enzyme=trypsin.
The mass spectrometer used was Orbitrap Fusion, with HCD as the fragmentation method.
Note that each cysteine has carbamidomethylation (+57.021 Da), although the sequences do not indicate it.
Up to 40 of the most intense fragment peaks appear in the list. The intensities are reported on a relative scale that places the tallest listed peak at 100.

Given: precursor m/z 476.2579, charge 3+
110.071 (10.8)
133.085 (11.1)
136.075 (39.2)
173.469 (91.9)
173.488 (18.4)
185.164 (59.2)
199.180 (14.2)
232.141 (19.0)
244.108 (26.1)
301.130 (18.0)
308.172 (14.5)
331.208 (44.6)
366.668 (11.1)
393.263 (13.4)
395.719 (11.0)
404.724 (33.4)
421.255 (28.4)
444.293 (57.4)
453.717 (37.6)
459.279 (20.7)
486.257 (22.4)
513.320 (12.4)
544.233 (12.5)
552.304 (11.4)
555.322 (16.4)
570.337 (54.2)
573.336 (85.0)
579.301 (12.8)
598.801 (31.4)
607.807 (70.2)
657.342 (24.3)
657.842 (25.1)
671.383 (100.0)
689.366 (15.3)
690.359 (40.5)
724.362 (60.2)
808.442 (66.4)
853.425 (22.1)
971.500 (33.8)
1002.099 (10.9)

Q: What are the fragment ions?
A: 110.071 = Imm-H, 136.075 = Imm-Y, 185.164 = a_2, 244.108 = int. GW, 301.130 = int. YH, 395.719 = y_7-H2O++, 404.724 = y_7++, 486.257 = y_8++, 513.320 = y_4, 544.233 = int. GWYH, 570.337 = y_5, 579.301 = y_9++, 598.801 = y_10-H2O++, 607.807 = y_10++, 657.342 = y_11++, 657.842 = y_11++ isotope, 671.383 = y_6, 808.442 = y_7, 971.500 = y_8

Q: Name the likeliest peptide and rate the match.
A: LVGWYHTGPQLR
P(correct): 99%
Could also be: n/a

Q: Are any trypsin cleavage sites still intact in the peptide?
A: No site was missed.

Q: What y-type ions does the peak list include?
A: y4, y5, y6, y7, y8, y9, y10 and y11.